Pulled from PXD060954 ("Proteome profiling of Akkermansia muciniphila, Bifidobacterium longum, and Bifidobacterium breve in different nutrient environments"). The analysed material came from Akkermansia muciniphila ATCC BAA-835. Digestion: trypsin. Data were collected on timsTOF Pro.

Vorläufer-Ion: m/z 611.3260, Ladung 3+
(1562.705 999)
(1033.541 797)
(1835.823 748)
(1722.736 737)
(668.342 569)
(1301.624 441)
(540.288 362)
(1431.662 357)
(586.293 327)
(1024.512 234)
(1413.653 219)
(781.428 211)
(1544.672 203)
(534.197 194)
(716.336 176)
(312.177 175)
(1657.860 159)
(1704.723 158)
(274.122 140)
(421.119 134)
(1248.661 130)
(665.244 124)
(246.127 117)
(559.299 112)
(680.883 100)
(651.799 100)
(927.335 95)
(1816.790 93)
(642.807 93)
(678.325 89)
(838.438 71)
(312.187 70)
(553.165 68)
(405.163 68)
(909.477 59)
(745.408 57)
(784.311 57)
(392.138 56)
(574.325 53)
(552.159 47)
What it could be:
  GVWEITLPPDALAHGQK (probable)
Modified residues: none
Chemical formula: C84H130N22O24
Mass error: -3.6 ppm
Bonds covered: 5 of 16
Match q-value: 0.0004
Protein match: 1,4-alpha-glucan branching enzyme (Amuc_1751, B2UML3)
Protein positions: 99-115
Species: Akkermansia muciniphila
Observed mass: 1830.956 Da
Annotation: 540.288 -> y5+ | 559.299 -> y15+++ | 668.342 -> b6-H2O+ | 680.883 -> y13++ | 745.408 -> y14++ | 781.428 -> b7-H2O+ | 838.438 -> y15++ | 1033.541 -> y10+ | 1657.860 -> y15-H2O+